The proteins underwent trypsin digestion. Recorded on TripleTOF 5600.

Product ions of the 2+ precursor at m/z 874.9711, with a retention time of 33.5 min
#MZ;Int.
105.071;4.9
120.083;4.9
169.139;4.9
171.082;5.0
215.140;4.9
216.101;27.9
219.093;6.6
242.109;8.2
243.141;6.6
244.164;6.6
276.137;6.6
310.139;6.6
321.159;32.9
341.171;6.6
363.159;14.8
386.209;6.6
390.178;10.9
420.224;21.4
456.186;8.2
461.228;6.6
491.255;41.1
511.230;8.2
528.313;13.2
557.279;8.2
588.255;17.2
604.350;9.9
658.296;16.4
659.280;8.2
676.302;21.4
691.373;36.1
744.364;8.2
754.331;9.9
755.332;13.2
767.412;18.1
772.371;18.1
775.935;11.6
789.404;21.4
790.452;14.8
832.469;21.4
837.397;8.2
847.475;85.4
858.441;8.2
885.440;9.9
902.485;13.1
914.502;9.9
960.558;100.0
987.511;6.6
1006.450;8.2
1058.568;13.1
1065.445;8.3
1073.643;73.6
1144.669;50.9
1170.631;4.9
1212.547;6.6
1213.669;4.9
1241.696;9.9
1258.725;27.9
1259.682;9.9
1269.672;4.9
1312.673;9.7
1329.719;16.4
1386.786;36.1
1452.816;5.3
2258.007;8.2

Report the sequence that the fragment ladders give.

At charge 2+, a precursor m/z of 874.9711 gives a neutral mass of 1747.928 Da.

Series: y; read from: C-terminus; start: water plus a proton (19.018):
y2 321.159: +302.141 = possibly C(+71.04) + K (order not shown)
y3 420.224: +99.065 = V
y4 491.255: +71.031 = A
y5 604.350: +113.095 = L/I
y6 691.373: +87.023 = S
y7 790.452: +99.079 = V
y8 847.475: +57.023 = G
y9 960.558: +113.083 = L/I
y10 1073.643: +113.085 = L/I
y11 1144.669: +71.026 = A
y12 1258.725: +114.056 = N
y 1386.786: +128.061 = possibly Q, or A + G (order not shown)
Final y -> MH+: 362.15 = a gap of unknown composition

From the N-terminus, the b series, with one proton (1.007) as its origin:
b2 216.101: +215.094 = possibly N + T, or Q + S (order not shown)
b3 363.159: +147.058 = F
b 676.302: +313.143 = a gap of unknown composition
b 789.404: +113.102 = L/I
b 902.485: +113.081 = L/I
b 1058.568: +156.083 = possibly R, or G + V (order not shown)
b 1329.719: +271.151 = a gap of unknown composition
Last b ion to whole peptide (MH+, less water): 401.21 = a gap of unknown composition

Sequence with mass gaps: <gap 215.094>F<gap 128.061>NALLGVSLAV<gap 302.141>. L is written for L/I.

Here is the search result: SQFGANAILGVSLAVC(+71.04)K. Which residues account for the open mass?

215.094 = SQ (calculated 215.091)
128.061 = GA (calculated 128.059)
302.141 = C(+71.04)K (calculated 302.141)
Total: 1747.929 Da calculated, 1747.928 Da from the precursor.

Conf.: 0.99
Marked peaks: immonium F at 120.083 | b(2) at 216.101 | QF internal at 276.137 | y(2) at 321.159 | b(3) at 363.159 | FGAN internal at 390.178 | y(3) at 420.224 | y(4) at 491.255 | y(10)-H2O++ at 528.313 | y(5) at 604.350 | b(7)-H2O at 658.296 | b(7)-NH3 at 659.280 | b(7) at 676.302 | y(6) at 691.373 | y(15)++ at 767.412 | b(8)-NH3 at 772.371 | b(8) at 789.404 | y(7) at 790.452 | y(8) at 847.475 | b(9)-NH3 at 885.440 | b(9) at 902.485 | y(9) at 960.558 | b(11) at 1058.568 | y(10) at 1073.643 | y(11) at 1144.669 | y(12)-NH3 at 1241.696 | y(12) at 1258.725 | b(14)-NH3 at 1312.673 | b(14) at 1329.719 | y(14) at 1386.786